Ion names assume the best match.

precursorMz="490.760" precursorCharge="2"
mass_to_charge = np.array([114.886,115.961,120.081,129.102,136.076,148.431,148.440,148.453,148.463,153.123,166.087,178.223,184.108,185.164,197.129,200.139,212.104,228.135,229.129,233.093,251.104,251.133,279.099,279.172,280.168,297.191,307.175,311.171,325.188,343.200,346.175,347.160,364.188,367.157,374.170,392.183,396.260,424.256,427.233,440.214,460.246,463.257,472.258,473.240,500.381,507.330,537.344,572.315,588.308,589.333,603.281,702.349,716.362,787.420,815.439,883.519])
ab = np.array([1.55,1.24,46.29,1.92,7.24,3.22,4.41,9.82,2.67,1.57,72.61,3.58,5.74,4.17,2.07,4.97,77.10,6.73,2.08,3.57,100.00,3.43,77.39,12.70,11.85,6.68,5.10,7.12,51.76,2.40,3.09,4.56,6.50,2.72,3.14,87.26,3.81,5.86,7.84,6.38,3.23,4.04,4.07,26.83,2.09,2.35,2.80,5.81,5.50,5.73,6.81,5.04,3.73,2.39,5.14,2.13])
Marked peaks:
  120.08 imm. F
  136.08 imm. Y
  166.09 y1
  184.11 internal PN-CO
  197.13 internal VP
  200.14 internal NL-CO
  212.10 internal PN
  228.14 internal NL
  251.10 a2
  279.10 b2
  279.17 y2
  311.17 internal VPN
  325.19 internal PNL
  364.19 a3
  374.17 b3-H2O
  392.18 b3
  424.26 internal IVPN
  472.26 y4-H2O
  473.24 b4-H2O
  572.32 y5-NH3
  588.31 b5
  589.33 y5
  702.35 b6
  815.44 b7
Sequence: DYIVPNLF
Posterior probability: 95%
Competing matches: none
Mods: none | Monoisotopic mass: 979.5015 Da | Matched intensity: 83% | Cleavages seen: 5 of 7 | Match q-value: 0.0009 | Observed mass: 979.505 Da | Residues the ladder does not order: D1-Y2, V4-P5

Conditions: For digestion, trypsin was used. The measurements used Orbitrap Fusion Lumos as the mass spectrometer and HCD for fragmentation.